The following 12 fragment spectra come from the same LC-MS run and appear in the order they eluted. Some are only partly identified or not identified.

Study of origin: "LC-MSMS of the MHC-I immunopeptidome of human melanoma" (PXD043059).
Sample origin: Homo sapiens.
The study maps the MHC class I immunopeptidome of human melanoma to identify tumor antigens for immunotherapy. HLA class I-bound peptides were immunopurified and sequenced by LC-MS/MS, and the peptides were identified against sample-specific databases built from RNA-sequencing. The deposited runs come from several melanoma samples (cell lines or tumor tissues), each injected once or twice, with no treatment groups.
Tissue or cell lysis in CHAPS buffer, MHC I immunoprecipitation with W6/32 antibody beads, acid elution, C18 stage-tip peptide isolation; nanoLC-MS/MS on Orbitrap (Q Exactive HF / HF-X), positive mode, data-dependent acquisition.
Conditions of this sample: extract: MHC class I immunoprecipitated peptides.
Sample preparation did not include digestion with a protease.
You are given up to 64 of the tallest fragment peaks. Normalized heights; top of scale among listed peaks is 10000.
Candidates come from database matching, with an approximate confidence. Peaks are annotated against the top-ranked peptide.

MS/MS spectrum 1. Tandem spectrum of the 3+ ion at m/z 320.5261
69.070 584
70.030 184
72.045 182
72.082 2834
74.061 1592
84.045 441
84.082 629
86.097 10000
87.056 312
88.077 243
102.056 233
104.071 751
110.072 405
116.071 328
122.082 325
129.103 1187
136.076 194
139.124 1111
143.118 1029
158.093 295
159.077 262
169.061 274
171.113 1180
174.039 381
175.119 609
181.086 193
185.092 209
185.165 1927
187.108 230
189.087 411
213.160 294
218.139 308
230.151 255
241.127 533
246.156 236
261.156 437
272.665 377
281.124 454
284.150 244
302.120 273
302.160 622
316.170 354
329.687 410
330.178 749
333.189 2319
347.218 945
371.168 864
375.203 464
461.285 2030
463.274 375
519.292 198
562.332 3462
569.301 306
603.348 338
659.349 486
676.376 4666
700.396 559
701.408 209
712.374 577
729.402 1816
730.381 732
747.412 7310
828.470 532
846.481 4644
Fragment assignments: immonium L/I at 86.097 | y7 at 747.412 | y6 at 676.376 | y8 at 846.481 | y5 at 562.332 | immonium V at 72.082 | y3 at 333.189 | y4 at 461.285 | a2 at 185.165 | y7-H2O at 729.402 | immonium T at 74.061 | int. VA at 171.113 | int. VA-CO at 143.118 | y6-NH3(2+) at 330.178 | y7-NH3 at 730.381 | immonium K-NH3 at 84.082 | y1 at 175.119 | y8-H2O at 828.470 | y6-NH3 at 659.349 | y6-H2O(2+) at 329.687 | y5-H2O(2+) at 272.665 | immonium N at 87.056 | y1-NH3 at 158.093 | b2 at 213.160 | int. TG at 159.077 | int. TK at 230.151
Sequence: IVANTKTGR, probability 0.98
Organism: Homo sapiens

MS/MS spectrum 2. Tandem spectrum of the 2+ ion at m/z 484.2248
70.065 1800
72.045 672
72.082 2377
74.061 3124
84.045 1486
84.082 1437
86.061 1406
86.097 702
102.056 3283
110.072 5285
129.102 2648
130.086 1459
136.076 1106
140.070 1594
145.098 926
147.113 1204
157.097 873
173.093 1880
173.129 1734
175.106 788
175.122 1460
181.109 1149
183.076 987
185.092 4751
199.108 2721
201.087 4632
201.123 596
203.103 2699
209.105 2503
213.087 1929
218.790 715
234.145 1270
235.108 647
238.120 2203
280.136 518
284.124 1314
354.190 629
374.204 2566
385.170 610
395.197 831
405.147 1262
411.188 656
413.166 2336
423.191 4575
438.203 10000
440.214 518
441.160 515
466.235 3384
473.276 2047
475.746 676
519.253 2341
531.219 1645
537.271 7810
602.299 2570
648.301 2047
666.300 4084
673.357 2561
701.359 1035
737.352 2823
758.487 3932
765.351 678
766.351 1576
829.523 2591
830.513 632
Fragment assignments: y4 at 438.203 | y5 at 537.271 | a1 at 102.056 | immonium T at 74.061 | y7 at 737.352 | a2 at 203.103 | y1-H2O at 129.102 | y4-CH4SO at 374.204 | y7-CH4SO at 673.357 | immonium V at 72.082 | b4-H2O at 413.166 | y5-CH4SO at 473.276 | y6-H2O at 648.301 | b2-H2O at 213.087 | immonium E-H2O at 84.045 | y1-NH3 at 130.086 | immonium K-NH3 at 84.082 | b3-H2O at 284.124 | y2 at 234.145 | y1 at 147.113 | y8-NH3(2+) at 411.188
Sequence: ETAEVGM(ox)SK, probability 0.98
Organism: Homo sapiens

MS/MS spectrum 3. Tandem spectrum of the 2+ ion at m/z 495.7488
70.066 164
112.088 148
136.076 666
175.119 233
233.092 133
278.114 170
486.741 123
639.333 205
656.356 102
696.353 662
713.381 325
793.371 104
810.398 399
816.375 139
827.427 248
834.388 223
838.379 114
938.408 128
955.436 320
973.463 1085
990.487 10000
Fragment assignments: prec at 990.487 | immonium Y at 136.076 | y6-NH3 at 696.353 | y7-NH3 at 810.398 | y6 at 713.381 | y7 at 827.427 | y1 at 175.119 | y5-NH3 at 639.333 | b2 at 278.114 | immonium P at 70.066 | immonium R-NH3 at 112.088 | b7 at 816.375 | prec-H2O(2+) at 486.741 | y5 at 656.356
Sequence: YNGPNRNR, probability 0.95
Organism: Homo sapiens

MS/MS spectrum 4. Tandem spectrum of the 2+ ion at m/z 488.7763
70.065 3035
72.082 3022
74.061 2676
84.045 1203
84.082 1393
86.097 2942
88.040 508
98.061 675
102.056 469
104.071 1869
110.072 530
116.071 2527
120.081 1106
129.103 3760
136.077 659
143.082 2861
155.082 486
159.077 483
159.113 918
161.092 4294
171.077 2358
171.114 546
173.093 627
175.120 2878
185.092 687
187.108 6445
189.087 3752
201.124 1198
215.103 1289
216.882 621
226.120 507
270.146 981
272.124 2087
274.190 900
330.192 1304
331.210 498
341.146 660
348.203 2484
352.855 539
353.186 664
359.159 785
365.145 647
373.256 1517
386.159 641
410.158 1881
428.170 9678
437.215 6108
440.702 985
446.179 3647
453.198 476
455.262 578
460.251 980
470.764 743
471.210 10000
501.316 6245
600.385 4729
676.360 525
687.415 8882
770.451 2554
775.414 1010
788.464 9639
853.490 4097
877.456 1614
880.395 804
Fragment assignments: no assignments
Sequence: not identified

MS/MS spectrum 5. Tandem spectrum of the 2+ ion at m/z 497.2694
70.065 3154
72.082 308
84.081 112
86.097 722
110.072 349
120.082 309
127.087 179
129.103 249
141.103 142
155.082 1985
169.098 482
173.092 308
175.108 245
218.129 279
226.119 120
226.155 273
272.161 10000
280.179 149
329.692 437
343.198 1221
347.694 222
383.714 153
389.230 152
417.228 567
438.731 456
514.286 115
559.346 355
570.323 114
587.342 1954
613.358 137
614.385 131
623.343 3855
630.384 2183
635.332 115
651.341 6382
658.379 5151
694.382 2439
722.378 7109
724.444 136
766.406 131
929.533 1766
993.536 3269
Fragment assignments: no assignments
Sequence: unassigned

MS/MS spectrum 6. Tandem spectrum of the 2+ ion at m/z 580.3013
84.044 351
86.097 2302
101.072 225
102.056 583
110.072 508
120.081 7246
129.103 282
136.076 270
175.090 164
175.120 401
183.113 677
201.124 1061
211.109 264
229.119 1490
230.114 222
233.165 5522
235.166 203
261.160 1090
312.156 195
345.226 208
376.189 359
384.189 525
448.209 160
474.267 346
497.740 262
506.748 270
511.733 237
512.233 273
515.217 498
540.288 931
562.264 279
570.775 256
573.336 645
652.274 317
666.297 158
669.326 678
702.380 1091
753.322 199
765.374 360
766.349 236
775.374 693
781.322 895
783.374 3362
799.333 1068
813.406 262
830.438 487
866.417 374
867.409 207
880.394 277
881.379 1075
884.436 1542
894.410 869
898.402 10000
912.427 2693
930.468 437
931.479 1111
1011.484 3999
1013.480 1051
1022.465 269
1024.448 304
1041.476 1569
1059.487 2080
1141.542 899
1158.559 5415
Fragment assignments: b2 at 229.119 | y8 at 931.479 | y6 at 702.380 | a2 at 201.124 | y5 at 573.336 | a1 at 102.056 | y7 at 830.438 | y1 at 175.120 | immonium E-H2O at 84.044 | y4 at 474.267 | b2-H2O at 211.109 | y7-NH3 at 813.406 | immonium Q at 101.072 | y3 at 345.226 | b3-H2O at 312.156
Sequence: EVTQEVEVAR, probability 0.90
Organism: Homo sapiens
Probably mixed in: FLDNERHEV, 2+, precursor 579.78. Ions: b2 at 261.160 | b3 at 376.189 | y3 at 384.189 | y4 at 540.288 | b6 at 775.374 | y6 at 783.374 | y7 at 898.402 | y8 at 1011.484 | b8 at 1041.476

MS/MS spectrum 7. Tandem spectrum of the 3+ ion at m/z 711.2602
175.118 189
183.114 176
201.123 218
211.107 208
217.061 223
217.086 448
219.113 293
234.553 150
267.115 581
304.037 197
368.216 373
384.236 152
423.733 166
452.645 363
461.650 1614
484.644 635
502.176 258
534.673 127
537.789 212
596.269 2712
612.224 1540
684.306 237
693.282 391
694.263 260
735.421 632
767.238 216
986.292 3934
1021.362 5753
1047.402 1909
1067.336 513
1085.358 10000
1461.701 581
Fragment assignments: no assignments
Sequence: unknown

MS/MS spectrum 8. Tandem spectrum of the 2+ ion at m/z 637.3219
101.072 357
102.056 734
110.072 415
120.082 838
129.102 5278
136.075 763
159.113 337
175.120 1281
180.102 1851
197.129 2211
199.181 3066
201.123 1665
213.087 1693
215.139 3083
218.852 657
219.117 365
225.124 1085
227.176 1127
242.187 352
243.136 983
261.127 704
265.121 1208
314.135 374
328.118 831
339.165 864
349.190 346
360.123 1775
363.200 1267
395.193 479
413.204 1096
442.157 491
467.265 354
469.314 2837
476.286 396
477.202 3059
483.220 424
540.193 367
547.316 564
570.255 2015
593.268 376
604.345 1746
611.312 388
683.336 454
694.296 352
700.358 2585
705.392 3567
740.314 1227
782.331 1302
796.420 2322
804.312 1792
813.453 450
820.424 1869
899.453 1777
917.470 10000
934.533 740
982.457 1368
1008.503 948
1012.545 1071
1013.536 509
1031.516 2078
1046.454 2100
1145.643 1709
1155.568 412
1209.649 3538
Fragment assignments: y9 at 917.470 | y7 at 705.392 | a2 at 215.139 | y10 at 1031.516 | y8 at 820.424 | y9-H2O at 899.453 | y6 at 604.345 | y1 at 175.120 | y3 at 363.200 | b2-H2O at 225.124 | b2 at 243.136 | b3-H2O at 339.165 | a1 at 102.056 | y5 at 547.316 | y4 at 476.286 | int. PDT at 314.135
Sequence: EINPDTGAISTR, probability 0.99
Organism: Homo sapiens

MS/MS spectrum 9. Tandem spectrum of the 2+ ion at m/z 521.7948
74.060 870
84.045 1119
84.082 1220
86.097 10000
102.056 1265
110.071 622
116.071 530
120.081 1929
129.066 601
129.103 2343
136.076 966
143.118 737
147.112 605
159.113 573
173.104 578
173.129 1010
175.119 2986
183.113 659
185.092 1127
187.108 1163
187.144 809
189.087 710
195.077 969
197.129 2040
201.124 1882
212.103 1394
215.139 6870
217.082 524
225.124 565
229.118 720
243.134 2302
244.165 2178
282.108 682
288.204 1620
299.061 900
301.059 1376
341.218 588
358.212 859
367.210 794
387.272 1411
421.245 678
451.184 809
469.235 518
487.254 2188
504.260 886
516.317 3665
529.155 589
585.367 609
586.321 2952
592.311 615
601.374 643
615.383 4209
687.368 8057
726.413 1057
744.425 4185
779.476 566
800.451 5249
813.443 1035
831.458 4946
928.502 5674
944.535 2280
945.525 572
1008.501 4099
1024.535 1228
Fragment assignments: immonium L/I at 86.097 | y6 at 687.368 | a2 at 215.139 | y7 at 800.451 | y5 at 586.321 | y1-H2O at 129.103 | b2 at 243.134 | y4 at 487.254 | y2 at 244.165 | a1 at 102.056 | immonium K-NH3 at 84.082 | immonium E-H2O at 84.045 | immonium T at 74.060 | y3 at 358.212 | y1 at 147.112 | b2-H2O at 225.124 | y4-H2O at 469.235
Sequence: EIITVENPK, probability 0.98
Organism: Homo sapiens
Probably mixed in: NPSEVEVLR, 2+, precursor 521.78. Ions: y1 at 175.119 | b2 at 212.103 | y2 at 288.204 | y3 at 387.272 | y4 at 516.317 | y5 at 615.383 | y6 at 744.425 | y7 at 831.458

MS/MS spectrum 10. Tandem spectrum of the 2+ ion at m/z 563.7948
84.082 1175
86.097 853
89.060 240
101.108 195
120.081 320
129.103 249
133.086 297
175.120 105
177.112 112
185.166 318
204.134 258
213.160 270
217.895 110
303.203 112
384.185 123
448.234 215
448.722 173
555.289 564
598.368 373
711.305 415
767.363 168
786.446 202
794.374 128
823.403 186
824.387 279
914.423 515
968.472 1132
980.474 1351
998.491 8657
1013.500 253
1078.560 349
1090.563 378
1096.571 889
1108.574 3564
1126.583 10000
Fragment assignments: no assignments
Sequence: unknown

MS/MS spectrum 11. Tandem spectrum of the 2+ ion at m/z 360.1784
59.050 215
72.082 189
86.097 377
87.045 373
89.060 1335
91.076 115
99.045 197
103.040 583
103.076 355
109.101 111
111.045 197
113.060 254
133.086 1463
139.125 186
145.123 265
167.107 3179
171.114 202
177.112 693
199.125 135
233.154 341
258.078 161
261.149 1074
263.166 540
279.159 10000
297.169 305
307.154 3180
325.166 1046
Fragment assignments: no assignments
Sequence: not identified

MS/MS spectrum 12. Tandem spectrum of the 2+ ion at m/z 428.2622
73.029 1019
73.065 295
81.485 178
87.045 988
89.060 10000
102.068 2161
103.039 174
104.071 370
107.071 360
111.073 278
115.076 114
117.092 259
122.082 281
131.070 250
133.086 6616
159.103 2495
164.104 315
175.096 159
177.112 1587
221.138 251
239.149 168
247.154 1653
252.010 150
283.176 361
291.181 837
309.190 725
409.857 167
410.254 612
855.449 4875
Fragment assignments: no assignments
Sequence: no peptide assigned